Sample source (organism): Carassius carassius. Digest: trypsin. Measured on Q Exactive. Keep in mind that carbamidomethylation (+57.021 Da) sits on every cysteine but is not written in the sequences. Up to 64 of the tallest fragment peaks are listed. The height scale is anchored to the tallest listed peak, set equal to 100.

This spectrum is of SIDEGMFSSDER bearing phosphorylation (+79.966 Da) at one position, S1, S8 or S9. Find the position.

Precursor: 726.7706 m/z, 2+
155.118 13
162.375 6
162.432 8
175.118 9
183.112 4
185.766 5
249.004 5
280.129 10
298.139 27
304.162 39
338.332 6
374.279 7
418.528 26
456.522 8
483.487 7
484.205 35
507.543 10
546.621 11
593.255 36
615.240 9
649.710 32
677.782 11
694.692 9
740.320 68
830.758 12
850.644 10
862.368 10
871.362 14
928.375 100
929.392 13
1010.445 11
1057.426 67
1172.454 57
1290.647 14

The modification is assigned to S1: S(+79.97)IDEGMFSSDER. The ions y6 at 740.320, y8 at 928.375 and y9 at 1057.426 fit S1 and not S8. Ion(s) y6 at 740.320, y8 at 928.375 and y9 at 1057.426: match for S1, no match for S9.

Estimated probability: 99%
Matched peaks: 928.375 (y8); 740.320 (y6); 1057.426 (y9); 1172.454 (y10); 304.162 (y2); 593.255 (y5); 484.205 (b5-H3PO4); 298.139 (b3-H3PO4); 871.362 (y7); 677.782 (precursor-H3PO4++); 615.240 (b6-H3PO4); 175.118 (y1); 183.112 (b2-H3PO4)